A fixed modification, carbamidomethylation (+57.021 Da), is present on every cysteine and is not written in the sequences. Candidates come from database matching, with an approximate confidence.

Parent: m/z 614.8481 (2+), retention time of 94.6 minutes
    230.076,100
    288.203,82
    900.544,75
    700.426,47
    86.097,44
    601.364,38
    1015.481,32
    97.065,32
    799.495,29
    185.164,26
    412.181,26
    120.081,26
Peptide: DNVTVVVVDLR - very high, 99%
Modifications: none | Formula: C53H93N15O18 | Precursor mass error: -0.5 ppm | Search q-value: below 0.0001 | Source protein: protein-serine/threonine phosphatase (CHLRE_02g141250v5, A0A2K3E435) | Residues: 397-407 | Taxon: Chlamydomonas reinhardtii | Observed mass: 1227.682 Da | Order not shown by the fragments: D1-N2, V7-D9, L10-R11
Annotated peaks: 288.203: y2, 601.364: y5, 700.426: y6, 799.495: y7, 900.544: y8, 230.076: b2, 412.181: b4-H2O, 86.097: imm. L/I

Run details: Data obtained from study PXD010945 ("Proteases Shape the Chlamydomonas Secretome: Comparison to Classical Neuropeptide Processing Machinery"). The sample comes from Chlamydomonas reinhardtii. Conditions of this sample: material: soluble secretome of mating gametes; extract: SDS-PAGE gel slice, tryptic digest. Proteins were cut into peptides with trypsin. The instrument was Orbitrap Fusion.